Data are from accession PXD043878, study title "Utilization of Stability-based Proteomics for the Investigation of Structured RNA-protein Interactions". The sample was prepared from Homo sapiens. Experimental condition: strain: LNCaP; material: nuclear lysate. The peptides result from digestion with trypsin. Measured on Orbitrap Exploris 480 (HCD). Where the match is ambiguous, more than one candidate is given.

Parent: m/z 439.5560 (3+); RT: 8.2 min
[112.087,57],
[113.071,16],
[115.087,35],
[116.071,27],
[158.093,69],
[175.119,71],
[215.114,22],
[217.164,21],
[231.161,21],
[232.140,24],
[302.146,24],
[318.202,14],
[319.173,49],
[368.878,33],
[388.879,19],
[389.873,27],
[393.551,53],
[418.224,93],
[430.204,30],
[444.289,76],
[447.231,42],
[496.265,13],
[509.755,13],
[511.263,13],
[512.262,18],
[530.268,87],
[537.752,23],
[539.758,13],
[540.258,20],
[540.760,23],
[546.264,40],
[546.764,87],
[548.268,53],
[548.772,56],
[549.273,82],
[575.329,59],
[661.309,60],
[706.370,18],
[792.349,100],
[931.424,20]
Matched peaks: 792.35 is y7-CH4SO, 418.22 is parent-CH4SO^3+, 530.27 is y5-CH4SO, 175.12 is y1, 158.09 is y1-NH3, 661.31 is y6-CH4SO, 575.33 is b2-NH3, 112.09 is imm(R-NH3), 319.17 is y3, 447.23 is y4, 430.20 is y4-NH3, 302.15 is y3-NH3, 232.14 is y2, 215.11 is y2-NH3, 231.16 is b1^2+, 706.37 is b3-NH3
ID: [TMTpro]-RMMM[Oxidation]QSGR
P(correct): 65%
Competing matches: [TMTpro]-RMM[Oxidation]MQSGR [25%]; [TMTpro]-RM[Oxidation]MMQSGR [5%]